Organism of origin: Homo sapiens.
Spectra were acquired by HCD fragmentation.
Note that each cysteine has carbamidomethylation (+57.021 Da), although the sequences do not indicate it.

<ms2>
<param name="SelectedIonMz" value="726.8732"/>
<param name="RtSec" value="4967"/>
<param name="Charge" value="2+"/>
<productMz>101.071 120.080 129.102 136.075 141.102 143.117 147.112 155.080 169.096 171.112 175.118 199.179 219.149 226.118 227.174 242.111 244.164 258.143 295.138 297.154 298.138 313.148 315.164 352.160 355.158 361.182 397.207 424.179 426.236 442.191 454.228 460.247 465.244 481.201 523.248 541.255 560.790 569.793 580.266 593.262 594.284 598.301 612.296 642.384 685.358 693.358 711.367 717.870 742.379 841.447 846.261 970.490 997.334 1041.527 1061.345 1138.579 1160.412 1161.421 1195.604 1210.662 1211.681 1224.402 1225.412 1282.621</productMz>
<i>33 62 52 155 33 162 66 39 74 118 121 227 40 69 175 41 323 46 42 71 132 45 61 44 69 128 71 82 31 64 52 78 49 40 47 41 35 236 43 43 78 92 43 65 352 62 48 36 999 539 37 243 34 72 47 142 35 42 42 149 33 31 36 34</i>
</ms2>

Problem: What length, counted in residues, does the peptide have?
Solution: 16 amino acid residues.

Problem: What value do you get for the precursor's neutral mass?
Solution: Neutral mass = 2 × (m/z − 1.00728) = 1451.732 Da.

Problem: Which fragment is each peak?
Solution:
PA-28 internal	141.102
a2	143.117
GP internal	155.080
PA internal	169.096
b2	171.112
y1	175.118
GPA internal	226.118
SGP internal	242.111
b3	258.143
b4-18	297.154
PAE internal	298.138
SGPA internal	313.148
b4	315.164
GPAE internal	355.158
y3	361.182
PAEV internal	397.207
PAEVG internal	454.228
y4	460.247
b6-18	465.244
y12-18(2+)	560.790
y12(2+)	569.793
b7-18	594.284
y13(2+)	598.301
b7	612.296
y7	685.358
b8-18	693.358
b8	711.367
p-18(2+)	717.870
y8	742.379
y9	841.447
y10	970.490
y11	1041.527
y12	1138.579
y13	1195.604
y14	1282.621

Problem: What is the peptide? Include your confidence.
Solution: GLSGPAEVGPGAVGER
ID confidence: very strong
Also possible: n/a

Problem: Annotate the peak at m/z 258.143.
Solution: The peak at m/z 258.143 is the ion b3, which here means the first 3 residues (GLS), charge 1+.

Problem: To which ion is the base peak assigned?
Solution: mz=742.379; ion=y8; description=the last 8 residues (GPGAVGER), charge 1+

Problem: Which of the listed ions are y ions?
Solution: y1, y3, y4, y7, y8, y9, y10, y11, y12, y13 and y14.

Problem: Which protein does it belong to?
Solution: Lysine-specific histone demethylase 1A (KDM1A, O60341), residues 43 to 58.